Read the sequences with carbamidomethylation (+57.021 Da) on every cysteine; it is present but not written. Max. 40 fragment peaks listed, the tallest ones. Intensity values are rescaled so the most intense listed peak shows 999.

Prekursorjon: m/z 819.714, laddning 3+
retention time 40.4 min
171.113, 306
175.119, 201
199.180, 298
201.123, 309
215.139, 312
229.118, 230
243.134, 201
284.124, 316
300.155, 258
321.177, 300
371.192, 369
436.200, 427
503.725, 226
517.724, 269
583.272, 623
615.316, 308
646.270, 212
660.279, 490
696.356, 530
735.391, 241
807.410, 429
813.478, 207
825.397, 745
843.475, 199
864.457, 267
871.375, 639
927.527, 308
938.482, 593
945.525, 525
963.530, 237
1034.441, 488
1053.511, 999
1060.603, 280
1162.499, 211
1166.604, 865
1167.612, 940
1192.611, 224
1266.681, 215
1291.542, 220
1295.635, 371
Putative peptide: FM[+15.9949]IHDPNYQELDIEIFDSSK
Confidence in the match: 99%
Competing matches: none
Monoisotopic mass: 2456.1206 Da; Matched intensity: 67%; Bonds covered: 12 of 19; Precursor neutral mass: 2456.120 Da; Order taken from the database: F1-D5, P6-N7, S18-K20
Peaks accounted for:
int LD-CO	201.123
int EL-CO	215.139
int LD	229.118
int EL	243.134
y3	321.177
int QEL	371.192
y4	436.200
b8++	517.724
y5	583.272
b10++	646.270
b5	660.279
y6	696.356
y7	825.397
b7	871.375
y8	938.482
b8	1034.441
y9	1053.511
b9	1162.499
y10	1166.604
y10 iso1	1167.612
b10	1291.542
y11	1295.635

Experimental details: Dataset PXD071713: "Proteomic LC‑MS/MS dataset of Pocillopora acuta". The sample was prepared from Pocillopora acuta. The sample: material: whole larvae (pool of 10); time: stage 4 settler. Digested with trypsin. Measured on Q Exactive HF (HCD).